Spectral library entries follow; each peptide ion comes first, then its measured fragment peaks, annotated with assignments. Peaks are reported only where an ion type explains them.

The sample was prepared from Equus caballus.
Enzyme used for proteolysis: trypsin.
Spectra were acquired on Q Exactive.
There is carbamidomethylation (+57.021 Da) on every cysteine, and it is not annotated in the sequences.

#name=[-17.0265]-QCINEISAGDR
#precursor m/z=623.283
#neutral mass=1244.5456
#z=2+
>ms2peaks
102.06 51 "Imm-E", 129.07 325 "internal-AG", 158.09 136 "y1-17", 175.12 523 "y1", 216.10 74 "internal-SAG", 226.08 158 "internal-NE-18", 228.13 151 "internal-IN", 244.07 298 "a2", 244.09 353 "internal-NE", 272.07 716 "b2"
330.14 100 "y3-17", 347.17 138 "y3", 357.16 141 "a3", 385.15 134 "b3", 401.18 55 "y4-17", 418.20 235 "y4", 499.20 66 "b4", 505.24 999 "y5", 618.32 582 "y6", 628.24 275 "b5"
729.35 72 "y7-18", 747.36 239 "y7", 844.38 125 "y8-17", 861.41 340 "y8"
$$$$
Confidence: 99%